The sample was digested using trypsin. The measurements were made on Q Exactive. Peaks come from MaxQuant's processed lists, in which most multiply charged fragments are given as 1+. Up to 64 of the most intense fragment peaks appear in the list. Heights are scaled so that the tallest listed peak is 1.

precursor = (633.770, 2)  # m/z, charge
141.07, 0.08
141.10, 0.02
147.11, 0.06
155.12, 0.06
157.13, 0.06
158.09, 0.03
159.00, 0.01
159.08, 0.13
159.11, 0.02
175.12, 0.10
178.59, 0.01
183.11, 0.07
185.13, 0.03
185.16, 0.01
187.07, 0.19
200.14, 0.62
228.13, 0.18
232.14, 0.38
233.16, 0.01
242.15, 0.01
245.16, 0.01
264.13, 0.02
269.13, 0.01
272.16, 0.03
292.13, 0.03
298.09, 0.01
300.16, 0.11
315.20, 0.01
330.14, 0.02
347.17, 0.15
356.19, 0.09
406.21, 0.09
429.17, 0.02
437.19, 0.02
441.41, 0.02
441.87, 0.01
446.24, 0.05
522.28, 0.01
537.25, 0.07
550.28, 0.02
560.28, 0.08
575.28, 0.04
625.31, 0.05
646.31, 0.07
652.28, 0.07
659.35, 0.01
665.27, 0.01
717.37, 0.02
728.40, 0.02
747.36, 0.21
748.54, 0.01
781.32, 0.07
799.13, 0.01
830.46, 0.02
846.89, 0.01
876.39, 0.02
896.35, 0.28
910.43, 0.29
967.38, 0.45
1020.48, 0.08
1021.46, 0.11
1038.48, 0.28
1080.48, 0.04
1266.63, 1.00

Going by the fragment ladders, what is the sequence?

Precursor neutral mass is 1265.525 Da (m/z 633.770, charge state 2+).

The y series goes from the C-terminus, and its starting value is water plus a proton (19.018):
y1 147.11: +128.09 = K
y3 406.21: +259.10 = a mass that would fit C(+57.02) + V, or M + Q
y4 537.25: +131.04 = M
y5 652.28: +115.03 = D
y6 781.32: +129.04 = E
y7 896.35: +115.03 = D
y8 967.38: +71.03 = A
y9 1080.48: +113.10 = L/I
From the last y ion to the whole peptide (MH+): 186.05 = a mass that would fit A + D, or E + G

The b ions, taken from the N-terminus, build up from a proton (1.007):
b? 187.07: +186.06 = a mass that would fit W, or A + D, or E + G
b? 300.16: +113.09 = L/I

Together the steps give {186.06}LADEDM{259.10}K, with each open stretch written as its mass. Leu and Ile weigh the same, so both are written L.

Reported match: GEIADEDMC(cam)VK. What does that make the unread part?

GE weighs 186.064, for the gap of 186.06.
C(cam)V weighs 259.099, for the gap of 259.10.
Total: 1265.527 Da calculated, 1265.525 Da from the precursor.

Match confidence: 99%
Marked peaks: {"y1 +K": 147.11, "y3 +C(cam)V": 406.21, "y4 +M": 537.25, "y5 +D": 652.28, "y6 +E": 781.32, "y7 +D": 896.35, "y8 +A": 967.38, "y9 +I": 1080.48, "b2 +GE": 187.07, "b3 +I": 300.16, "a2": 159.08, "a3": 272.16}